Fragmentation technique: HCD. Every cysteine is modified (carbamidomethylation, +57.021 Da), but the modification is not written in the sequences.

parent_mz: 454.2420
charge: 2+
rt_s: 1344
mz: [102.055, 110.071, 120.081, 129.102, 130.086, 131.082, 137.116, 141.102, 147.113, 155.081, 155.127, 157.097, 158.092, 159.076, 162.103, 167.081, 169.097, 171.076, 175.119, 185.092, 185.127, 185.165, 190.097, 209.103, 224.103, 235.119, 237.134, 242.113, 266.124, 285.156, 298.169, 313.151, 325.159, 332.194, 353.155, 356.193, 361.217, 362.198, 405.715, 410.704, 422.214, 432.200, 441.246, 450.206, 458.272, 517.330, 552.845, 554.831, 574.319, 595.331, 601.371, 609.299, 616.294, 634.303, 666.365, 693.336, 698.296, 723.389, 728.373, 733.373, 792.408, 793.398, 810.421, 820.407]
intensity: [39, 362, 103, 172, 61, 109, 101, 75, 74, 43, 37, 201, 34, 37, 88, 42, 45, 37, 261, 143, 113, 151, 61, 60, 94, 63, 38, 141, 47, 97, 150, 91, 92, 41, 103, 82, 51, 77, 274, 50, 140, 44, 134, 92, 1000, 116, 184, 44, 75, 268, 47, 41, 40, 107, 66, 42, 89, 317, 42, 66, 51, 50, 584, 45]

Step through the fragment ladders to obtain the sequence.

The precursor, m/z 454.2420 with charge state 2+, has neutral mass 906.469 Da.

y ions in order from the C-terminus, measured from water plus a proton (19.018):
y1 175.119: +156.101 = R
y? 361.217: +186.098 = possibly W, or S + V (order not shown)
y? 458.272: +97.055 = P
y? 595.331: +137.059 = H
y? 666.365: +71.034 = A
y? 723.389: +57.024 = G
y? 810.421: +87.032 = S
Whole peptide (MH+) minus the last y ion: 97.06 = P

Take a proton (1.007) as the start and read the b series from the N-terminus:
b2 185.092: +184.085 = possibly P + S (order not shown)
b3 242.113: +57.021 = G
b4 313.151: +71.038 = A
b5 450.206: +137.055 = H

Partial sequence: PSGAHP[186.098 Da]R.

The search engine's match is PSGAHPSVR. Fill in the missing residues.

186.098 Da is SV, whose residues add up to 186.100.
Total: 906.467 Da calculated, 906.469 Da from the precursor.

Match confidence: 99%
Assignments: 110.071 is imm H, 157.097 is a2, 158.092 is y1-NH3, 167.081 is b2-H2O, 175.119 is y1, 185.092 is b2, 209.103 is internal AH, 224.103 is b3-H2O, 235.119 is internal HP, 242.113 is b3, 266.124 is internal GAH, 285.156 is a4, 298.169 is y5 2+, 313.151 is b4, 353.155 is internal SGAH, 361.217 is y3, 362.198 is y7 2+, 405.715 is y8 2+, 422.214 is a5, 432.200 is b5-H2O, 441.246 is y4-NH3, 450.206 is b5, 458.272 is y4, 595.331 is y5, 666.365 is y6, 723.389 is y7, 792.408 is y8-H2O, 793.398 is y8-NH3, 810.421 is y8